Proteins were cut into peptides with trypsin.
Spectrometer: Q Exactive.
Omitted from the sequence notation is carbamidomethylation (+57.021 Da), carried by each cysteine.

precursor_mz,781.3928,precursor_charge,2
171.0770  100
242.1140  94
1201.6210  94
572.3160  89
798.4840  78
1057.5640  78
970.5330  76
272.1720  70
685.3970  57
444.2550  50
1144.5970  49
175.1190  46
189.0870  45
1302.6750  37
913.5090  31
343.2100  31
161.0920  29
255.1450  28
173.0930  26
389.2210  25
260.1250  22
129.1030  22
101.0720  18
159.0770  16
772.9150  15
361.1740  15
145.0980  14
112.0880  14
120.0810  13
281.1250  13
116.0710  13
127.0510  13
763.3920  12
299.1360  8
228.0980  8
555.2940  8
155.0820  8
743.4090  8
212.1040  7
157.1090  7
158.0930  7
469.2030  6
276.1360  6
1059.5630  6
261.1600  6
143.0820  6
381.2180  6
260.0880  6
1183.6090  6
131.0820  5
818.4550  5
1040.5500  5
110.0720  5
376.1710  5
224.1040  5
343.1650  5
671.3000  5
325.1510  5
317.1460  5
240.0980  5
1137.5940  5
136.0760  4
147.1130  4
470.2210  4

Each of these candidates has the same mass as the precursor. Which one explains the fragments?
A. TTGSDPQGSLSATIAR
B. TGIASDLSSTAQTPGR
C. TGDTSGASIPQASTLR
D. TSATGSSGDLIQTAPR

D, which is TSATGSSGDLIQTAPR. Ion matches (b and y): 3 for A, 2 for B, 2 for C and 16 for D.

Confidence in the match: high, 99%
Fragment annotation:
175.1190  y1
272.1720  y2
343.2100  y3
444.2550  y4
572.3160  y5
685.3970  y6
798.4840  y7
913.5090  y8
970.5330  y9
1057.5640  y10
1144.5970  y11
1201.6210  y12
1302.6750  y13
189.0870  b2
260.1250  b3
361.1740  b4
157.1090  y1-H2O
158.0930  y1-NH3
255.1450  y2-NH3
555.2940  y5-NH3
1183.6090  y12-H2O
171.0770  b2-H2O
242.1140  b3-H2O
343.1650  b4-H2O
161.0920  a2
131.0820  int. SA-CO
145.0980  int. AT-CO
155.0820  int. AT-H2O
159.0770  int. SA
173.0930  int. AT
260.0880  int. SGD
317.1460  int. SATG
101.0720  Imm-Q
112.0880  Imm-R-NH3